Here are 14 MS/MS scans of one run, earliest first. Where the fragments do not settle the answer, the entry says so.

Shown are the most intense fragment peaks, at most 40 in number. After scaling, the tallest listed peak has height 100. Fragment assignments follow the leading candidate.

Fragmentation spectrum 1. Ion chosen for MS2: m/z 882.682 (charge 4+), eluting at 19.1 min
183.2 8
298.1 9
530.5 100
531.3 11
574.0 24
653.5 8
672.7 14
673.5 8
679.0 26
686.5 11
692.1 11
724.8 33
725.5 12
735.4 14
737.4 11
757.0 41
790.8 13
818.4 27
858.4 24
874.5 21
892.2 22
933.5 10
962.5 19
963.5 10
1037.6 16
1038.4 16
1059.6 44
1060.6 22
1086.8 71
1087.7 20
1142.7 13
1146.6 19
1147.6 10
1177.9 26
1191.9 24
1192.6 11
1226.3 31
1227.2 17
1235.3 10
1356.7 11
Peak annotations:
y7: 737.4
y9 +PQ: 962.5
y10 +P: 1059.6
y10(2+): 530.5
y11 +S: 1146.6
y11(2+): 574.0
b16(2+): 892.2
b20(3+): 757.0
b21(2+) +I: 1191.9
b22(2+) +S: 1235.3
b13-H3PO4(2+): 686.5
b19-H3PO4(2+): 1037.6
b21-H3PO4(2+): 1142.7
b22-H2O(2+): 1226.3
b12(2+) or y13(2+): 679.0
y20(2+) or b19(2+): 1086.8
y13 or b12: 1356.7
parent-H3PO4(4+): 858.4
y9 M+1: 963.5
y10 M+1: 1060.6
y11 M+1: 1147.6
Candidates: {"GSRPGKS[+79.9663]PERSHIPSEPYEPISPPQGPAVHEK": 0.55, "GS[+79.9663]RPGKSPERSHIPSEPYEPISPPQGPAVHEK": 0.15, "GSRPGKSPERS[+79.9663]HIPSEPYEPISPPQGPAVHEK": 0.10}
Positional isomers that this scan does not fully resolve.
Organism: Mus musculus

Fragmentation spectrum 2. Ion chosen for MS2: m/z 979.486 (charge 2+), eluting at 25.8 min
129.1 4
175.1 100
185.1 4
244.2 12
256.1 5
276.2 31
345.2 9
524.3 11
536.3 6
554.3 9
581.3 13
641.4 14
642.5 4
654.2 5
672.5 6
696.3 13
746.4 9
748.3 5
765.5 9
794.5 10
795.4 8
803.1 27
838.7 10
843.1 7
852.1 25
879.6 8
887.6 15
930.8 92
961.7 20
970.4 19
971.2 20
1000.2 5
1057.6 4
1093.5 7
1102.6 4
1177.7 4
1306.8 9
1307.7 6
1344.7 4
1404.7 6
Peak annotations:
y2 +PK: 244.2
y3 +T: 345.2
y6 +PAK: 641.4
y10: 1093.5
y13 +PTL: 1404.7
y16(2+) +PSN: 852.1
y17(2+) +A: 887.6
b2 +SP: 185.1
b3 +A: 256.1
b6 +PSN: 554.3
y1-H2O: 129.1
y13-H3PO4: 1306.8
y15-H2O(2+): 794.5
y16-H3PO4(2+): 803.1
y16-H2O(2+): 843.1
y17-H3PO4(2+): 838.7
b6-H2O: 536.3
parent-H3PO4(2+): 930.8
parent-H2O(2+): 970.4
y6 M+1: 642.5
Candidates: {"SPAPSNPTLS[+79.9663]PSTPAKTPK": 0.35, "SPAPSNPTLSPST[+79.9663]PAKTPK": 0.35, "SPAPSNPTLSPS[+79.9663]TPAKTPK": 0.20}
Positional isomers that this scan does not fully resolve.
Organism: Mus musculus

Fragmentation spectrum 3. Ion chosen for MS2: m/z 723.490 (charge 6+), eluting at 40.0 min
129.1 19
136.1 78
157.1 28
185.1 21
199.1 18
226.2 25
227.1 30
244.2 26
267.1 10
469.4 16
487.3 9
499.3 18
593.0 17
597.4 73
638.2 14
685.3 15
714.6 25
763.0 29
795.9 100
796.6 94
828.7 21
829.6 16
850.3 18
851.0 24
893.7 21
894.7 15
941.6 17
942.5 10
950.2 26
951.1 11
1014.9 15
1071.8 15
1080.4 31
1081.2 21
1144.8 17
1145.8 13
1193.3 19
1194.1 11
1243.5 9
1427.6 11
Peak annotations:
y2 +PK: 244.2
y4 +PK: 469.4
y5 +Q: 597.4
y8 +EQS: 941.6
y16(2+): 950.2
y18(2+) +ME: 1080.4
y19(2+) +E: 1144.8
y20(2+) +P: 1193.3
y20(3+): 795.9
y21(3+) +Y: 850.3
b2 +AL: 185.1
b12: 1427.6
b13(2+) +P: 763.0
b14(2+) +M: 828.7
y1-H2O: 129.1
y2-H2O: 226.2
y2-NH3: 227.1
a2: 157.1
b12(2+) or y18-H2O(3+): 714.6
y17(2+) or b17-H2O(2+): 1014.9
immonium Y: 136.1
y8 M+1: 942.5
Candidates: {"ALEETEEDHEEDPMMYPEMELESEKENKEQSQPKPK with an M+2 precursor": 0.65, "ALEETEEDHEEDPMMYPEMELESEKENKEQSQ[+0.9840]PKPK with an M+1 precursor": 0.15, "ALEETEEDHEEDPMMYPEMELESEKEN[+0.9840]KEQSQPKPK with an M+1 precursor": 0.05}
The extra dalton could be deamidation or an isotope peak.
Organism: Mus musculus

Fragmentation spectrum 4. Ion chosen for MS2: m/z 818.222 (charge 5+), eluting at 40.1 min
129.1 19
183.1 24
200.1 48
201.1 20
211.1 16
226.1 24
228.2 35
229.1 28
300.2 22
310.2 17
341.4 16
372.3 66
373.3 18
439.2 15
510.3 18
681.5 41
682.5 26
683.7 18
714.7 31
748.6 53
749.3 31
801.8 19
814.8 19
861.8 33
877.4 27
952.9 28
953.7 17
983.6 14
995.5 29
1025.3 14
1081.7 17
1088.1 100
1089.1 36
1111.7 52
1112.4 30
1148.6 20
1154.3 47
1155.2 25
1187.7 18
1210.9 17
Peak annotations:
y3 +PKK: 372.3
y6 +PLV: 681.5
y6(2+): 341.4
y9 +SSQ: 983.6
y14(2+): 748.6
y30(3+): 1111.7
y31(3+) +Q: 1154.3
y33(3+) +AV: 1210.9
b2 +QV: 228.2
b18(2+): 995.5
y1-H2O: 129.1
b2-NH3: 211.1
b3-NH3: 310.2
b4-NH3: 439.2
b5-NH3: 510.3
a2: 200.1
y3 M+1: 373.3
Candidates: {"QVVEAVQAPVQERPEAEEERDSLGPEQTSSQPLVPKK with an M+2 precursor": 0.75, "Q[+0.9840]VVEAVQAPVQERPEAEEERDSLGPEQTSSQPLVPKK with an M+1 precursor": 0.10}
The extra dalton could be deamidation or an isotope peak.
Organism: Mus musculus

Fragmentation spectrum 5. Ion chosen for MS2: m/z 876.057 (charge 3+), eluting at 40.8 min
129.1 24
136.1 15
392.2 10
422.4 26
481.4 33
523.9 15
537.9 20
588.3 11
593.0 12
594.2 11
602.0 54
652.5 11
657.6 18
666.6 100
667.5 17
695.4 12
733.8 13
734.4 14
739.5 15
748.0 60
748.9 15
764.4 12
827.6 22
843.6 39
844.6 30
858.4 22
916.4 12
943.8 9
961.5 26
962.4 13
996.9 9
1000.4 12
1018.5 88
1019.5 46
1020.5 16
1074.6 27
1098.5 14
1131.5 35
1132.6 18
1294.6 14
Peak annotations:
y4: 392.2
y7 +TSD: 695.4
y8 +Y: 858.4
y10 +GC: 1018.5
y11 +I: 1131.5
y12 +Y: 1294.6
b9(2+): 537.9
b10(2+) +Q: 602.0
b11(2+) +E: 666.6
b12(2+) +Y: 748.0
y1-H2O: 129.1
y10-H2O: 1000.4
b11-H2O(2+): 657.6
b8(2+) or y9(2+): 481.4
y9 or b8: 961.5
immonium Y: 136.1
y10 M+1: 1019.5
y11 M+1: 1132.6
Candidates: {"INNHEHTDIQEYIGCYTSDTSGK with an M+1 precursor": 0.90}
Organism: Mus musculus
Order not shown by the fragments: I1-I9, G14-C15, T17-D19, T20-K23

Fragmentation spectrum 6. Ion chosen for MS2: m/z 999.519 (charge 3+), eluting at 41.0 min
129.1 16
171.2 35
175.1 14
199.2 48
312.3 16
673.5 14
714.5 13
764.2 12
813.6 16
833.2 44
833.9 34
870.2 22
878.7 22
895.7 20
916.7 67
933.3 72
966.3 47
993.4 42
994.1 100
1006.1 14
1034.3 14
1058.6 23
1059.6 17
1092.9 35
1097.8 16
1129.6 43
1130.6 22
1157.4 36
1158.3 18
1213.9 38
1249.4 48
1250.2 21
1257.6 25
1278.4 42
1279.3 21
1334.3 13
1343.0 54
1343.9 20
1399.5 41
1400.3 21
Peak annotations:
y1 +R: 175.1
y5: 673.5
y8 +QQE: 1058.6
y9 +A: 1129.6
y10 +Q: 1257.6
y15(2+): 878.7
y19(2+): 1092.9
y20(2+) +E: 1157.4
y22(2+) +EL: 1278.4
y23(2+) +E: 1343.0
y24(2+) +L: 1399.5
b2 +VV: 199.2
b3 +L: 312.3
b19(2+): 1034.3
y23-H2O(2+): 1334.3
a2: 171.2
y8 M+1: 1059.6
y9 M+1: 1130.6
Candidates: {"VVLEELESERGKGQ[+0.9840]ALQAQQEEQQLR": 0.50, "VVLEELESERGKGQALQAQQEEQQLR with an M+1 precursor": 0.20, "VVLEELESERGKGQALQ[+0.9840]AQQEEQQLR": 0.05}

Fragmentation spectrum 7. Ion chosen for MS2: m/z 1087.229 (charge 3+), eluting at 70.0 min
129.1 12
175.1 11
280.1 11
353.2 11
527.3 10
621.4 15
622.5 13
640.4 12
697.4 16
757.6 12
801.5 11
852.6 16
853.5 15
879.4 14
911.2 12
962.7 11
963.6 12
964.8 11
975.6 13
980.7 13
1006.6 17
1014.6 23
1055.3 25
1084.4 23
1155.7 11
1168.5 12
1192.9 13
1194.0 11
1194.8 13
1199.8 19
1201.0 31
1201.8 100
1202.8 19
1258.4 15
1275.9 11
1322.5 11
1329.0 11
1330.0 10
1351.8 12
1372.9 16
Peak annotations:
y5: 621.4
y8 +KDV: 963.6
y11 +PQY: 1351.8
y16(3+): 640.4
y21(2+): 1201.0
y21(3+): 801.5
y27(3+): 1014.6
y1-H2O: 129.1
Candidates: {"SMPTVTQIPLEGSNVPQQPQYKDVPITYK with an M+1 precursor": 0.15, "SMPTVTQIPLEGSNVPQ[+0.9840]QPQYKDVPITYK": 0.15, "SMPTVTQIPLEGSNVPQQ[+0.9840]PQYKDVPITYK": 0.10, "SMPTVTQIPLEGSN[+0.9840]VPQQPQYKDVPITYK": 0.10}

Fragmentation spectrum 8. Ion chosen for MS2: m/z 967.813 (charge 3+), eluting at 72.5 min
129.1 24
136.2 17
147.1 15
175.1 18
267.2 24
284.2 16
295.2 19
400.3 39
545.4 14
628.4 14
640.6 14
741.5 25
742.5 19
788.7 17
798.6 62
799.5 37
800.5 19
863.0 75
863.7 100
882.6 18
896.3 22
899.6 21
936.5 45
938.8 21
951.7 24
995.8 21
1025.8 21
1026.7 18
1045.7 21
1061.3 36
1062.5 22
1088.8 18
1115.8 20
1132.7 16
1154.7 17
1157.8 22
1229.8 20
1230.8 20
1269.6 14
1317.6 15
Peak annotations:
y1 +R: 175.1
y5: 545.4
y7 +PV: 741.5
y8 +G: 798.6
y10 +NL: 1025.8
y11 +E: 1154.7
y12 +D: 1269.6
b2 +FF: 295.2
b15(2+): 938.8
a2: 267.2
immonium Y: 136.2
y8 M+1: 799.5
y10 M+1: 1026.7
Candidates: {"FFYGKEHQN[+0.9840]YFGIDENLGPVAVSIR": 0.40, "FFYGKEHQ[+0.9840]NYFGIDENLGPVAVSIR": 0.35, "FFYGKEHQNYFGIDENLGPVAVSIR with an M+1 precursor": 0.05}
Organism: Mus musculus

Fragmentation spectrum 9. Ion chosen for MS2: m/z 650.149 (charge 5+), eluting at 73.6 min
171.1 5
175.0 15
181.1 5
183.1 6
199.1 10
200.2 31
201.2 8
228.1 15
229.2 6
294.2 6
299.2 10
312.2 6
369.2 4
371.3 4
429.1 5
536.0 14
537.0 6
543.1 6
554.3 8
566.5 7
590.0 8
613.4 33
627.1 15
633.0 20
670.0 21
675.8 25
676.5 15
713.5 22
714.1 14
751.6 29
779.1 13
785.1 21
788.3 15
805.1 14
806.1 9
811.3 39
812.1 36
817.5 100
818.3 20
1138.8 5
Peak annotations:
y1 +R: 175.0
y2 +H: 312.2
y4 +LE: 554.3
y11(2+): 670.0
b2 +GL: 171.1
y2-H2O: 294.2
b6 or y10(2+): 613.4
y12(2+) or a7: 713.5
y21(3+) or y14-H2O(2+): 812.1
Candidates: {"GLSIIEKAEGDLIHQSQSLKDLISDLEHR with an M+2 precursor": 0.80}

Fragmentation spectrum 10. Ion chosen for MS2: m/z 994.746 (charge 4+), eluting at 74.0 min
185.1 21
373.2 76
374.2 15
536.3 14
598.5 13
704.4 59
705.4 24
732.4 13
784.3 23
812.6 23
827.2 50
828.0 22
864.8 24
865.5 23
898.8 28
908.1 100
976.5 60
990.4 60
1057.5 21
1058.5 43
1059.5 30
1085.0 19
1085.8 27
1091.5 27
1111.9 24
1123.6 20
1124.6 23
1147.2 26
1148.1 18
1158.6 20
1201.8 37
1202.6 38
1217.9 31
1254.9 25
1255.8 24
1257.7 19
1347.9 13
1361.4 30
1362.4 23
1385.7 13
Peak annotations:
y3 +PEK: 373.2
y4 +Y: 536.3
y6 +PA: 704.4
y9 +GSQ: 976.5
y10 +F: 1123.6
y20(2+): 1147.2
b10(2+): 598.5
b20(2+): 1111.9
b21(3+) +Q: 784.3
b22(3+) +E: 827.2
b24(2+) +LE: 1361.4
b24(3+): 908.1
b29(3+): 1091.5
b32(3+) +PAY: 1201.8
a2: 185.1
b16(2+) or y24(3+): 898.8
parent-H2O(4+): 990.4
y3 M+1: 374.2
y6 M+1: 705.4
Candidates: {"LVQQLRAEKESLESALMGTHQELEMFGSQPAYPEK with an M+1 precursor": 0.80}

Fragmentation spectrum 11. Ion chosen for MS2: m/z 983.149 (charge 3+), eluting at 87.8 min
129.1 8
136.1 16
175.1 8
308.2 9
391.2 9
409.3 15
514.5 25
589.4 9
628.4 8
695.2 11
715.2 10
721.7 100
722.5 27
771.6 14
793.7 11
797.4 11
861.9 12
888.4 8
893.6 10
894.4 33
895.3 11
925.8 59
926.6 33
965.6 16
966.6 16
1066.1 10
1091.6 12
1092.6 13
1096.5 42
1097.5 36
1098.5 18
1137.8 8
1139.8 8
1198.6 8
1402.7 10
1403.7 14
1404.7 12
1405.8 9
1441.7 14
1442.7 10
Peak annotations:
y13: 1441.7
y13(2+): 721.7
y17(2+): 925.8
b7: 797.4
b8 +P: 894.4
b9 +A: 965.6
b10 +M: 1096.5
b13 +PPL: 1403.7
y5-H2O: 589.4
y20-H2O(2+): 1066.1
b8 M+1: 895.3
b10 M+1: 1097.5
b13 M+1: 1404.7
y13 M+1: 1442.7
Candidates: {"AHPFTQDPAMPPLTPPNTLAQLEEACR with an M+2 precursor": 0.85}
Organism: Mus musculus
Order not shown by the fragments: A1-D7, P11-L13, P15-R27

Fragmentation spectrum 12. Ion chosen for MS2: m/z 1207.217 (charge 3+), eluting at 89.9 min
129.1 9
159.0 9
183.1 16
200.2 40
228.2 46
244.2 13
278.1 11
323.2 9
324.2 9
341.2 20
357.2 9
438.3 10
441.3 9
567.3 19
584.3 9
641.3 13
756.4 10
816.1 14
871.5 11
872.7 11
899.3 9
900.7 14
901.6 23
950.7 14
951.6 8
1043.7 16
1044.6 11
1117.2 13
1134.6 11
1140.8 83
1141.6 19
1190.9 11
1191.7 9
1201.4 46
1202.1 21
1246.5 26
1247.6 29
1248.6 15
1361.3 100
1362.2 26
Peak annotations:
y2 +MK: 278.1
y3 +Y: 441.3
y6 +DAE: 756.4
y10: 1246.5
y14(2+): 816.1
y15(2+) +I: 872.7
y18(2+) +WVG: 1043.7
y19(2+) +F: 1117.2
y20(2+) +F: 1190.9
y21(2+) +N: 1247.6
b2 +QV: 228.2
b3 +I: 341.2
b5 +NE: 584.3
b8 +GEE: 899.3
y1-H2O: 129.1
b3-H2O: 323.2
b4-NH3: 438.3
b5-NH3: 567.3
a2: 200.2
y5 or b6: 641.3
y7 or a8: 871.5
y17(2+) or y24(3+): 950.7
immonium W: 159.0
Candidates: {"QVINEGEEPENFFWVGIGAQKPYDDDAEYMK with an M+1 precursor": 0.75, "QVINEGEEPEN[+0.9840]FFWVGIGAQKPYDDDAEYMK": 0.05}
Organism: Mus musculus

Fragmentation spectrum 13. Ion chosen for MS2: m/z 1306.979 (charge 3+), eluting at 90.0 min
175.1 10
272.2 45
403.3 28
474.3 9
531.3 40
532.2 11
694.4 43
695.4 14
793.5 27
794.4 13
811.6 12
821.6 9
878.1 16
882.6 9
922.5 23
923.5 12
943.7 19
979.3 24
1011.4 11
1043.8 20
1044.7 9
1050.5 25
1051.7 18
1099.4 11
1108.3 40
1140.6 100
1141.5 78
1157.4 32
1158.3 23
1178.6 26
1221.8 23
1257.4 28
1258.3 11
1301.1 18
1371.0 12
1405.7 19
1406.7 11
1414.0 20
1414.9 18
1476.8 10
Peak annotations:
y1 +R: 175.1
y2 +P: 272.2
y3 +M: 403.3
y4 +A: 474.3
y5 +G: 531.3
y6 +Y: 694.4
y8 +EV: 922.5
y9 +Q: 1050.5
y10 +Q: 1178.6
y12 +VQ: 1405.7
y13 +A: 1476.8
b7: 811.6
b8 +A: 882.6
b15(2+): 821.6
b16(2+) +L: 878.1
b17(2+) +M: 943.7
b18(2+) +A: 979.3
b19(2+) +E: 1043.8
b20(2+) +E: 1108.3
b21(2+) +V: 1157.4
b22(2+) +Q: 1221.8
b23(2+) +A: 1257.4
b25(2+) +VQ: 1371.0
y7 or b7-H2O: 793.5
y5 M+1: 532.2
y6 M+1: 695.4
y8 M+1: 923.5
y9 M+1: 1051.7
y12 M+1: 1406.7
Candidates: {"LKDINKVAEDLESEGLMAEEVQAVQQQEVYGAMPR with an M+1 precursor": 0.85}
Organism: Mus musculus
Order not shown by the fragments: L1-V7, E9-G15, V24-Q25, E28-V29

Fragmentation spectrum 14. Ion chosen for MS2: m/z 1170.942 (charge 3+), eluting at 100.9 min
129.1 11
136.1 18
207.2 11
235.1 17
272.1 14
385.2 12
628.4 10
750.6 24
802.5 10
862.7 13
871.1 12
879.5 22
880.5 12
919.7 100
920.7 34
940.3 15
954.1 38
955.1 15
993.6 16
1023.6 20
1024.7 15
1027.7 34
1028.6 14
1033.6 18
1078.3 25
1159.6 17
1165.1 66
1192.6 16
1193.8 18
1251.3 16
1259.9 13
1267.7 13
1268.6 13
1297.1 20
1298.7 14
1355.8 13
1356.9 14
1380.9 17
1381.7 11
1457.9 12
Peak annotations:
y2 +PR: 272.1
y3 +L: 385.2
y6 +HVE: 750.6
y7 +E: 879.5
y10 +SLL: 1192.6
y11 +Y: 1355.8
y14(2+) +HFT: 871.1
y15(2+) +P: 919.7
y25(3+): 1033.6
b4(2+): 207.2
b9: 1023.6
b11 +LM: 1267.7
b16(2+): 954.1
b17(2+) +F: 1027.7
b18(2+) +T: 1078.3
b19(2+) +Y: 1159.6
b21(2+) +SL: 1259.9
y13(2+) or b20(3+): 802.5
b23(2+) or b12: 1380.9
immonium Y: 136.1
y7 M+1: 880.5
b9 M+1: 1024.7
b11 M+1: 1268.6
Candidates: {"AILDIERPDLMIYEPHFTYSLLEHVELPR with an M+1 precursor": 0.90}
Organism: Mus musculus
Order not shown by the fragments: A1-D4, I5-D9, L10-M11, I12-E14, S20-L21, H24-E26, P28-R29

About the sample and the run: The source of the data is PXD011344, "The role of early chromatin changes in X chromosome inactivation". Material from Mus musculus was analysed. Recorded for this sample: strain: TX1072 female embryonic stem cell line or derived clone; material: embryonic stem cell nuclear extract; extract: anti-FLAG immunoprecipitation, on-bead digest. Proteins were digested with trypsin. Spectra from Orbitrap Fusion, fragmentation method HCD. Fragment m/z values are accurate only to about 0.5.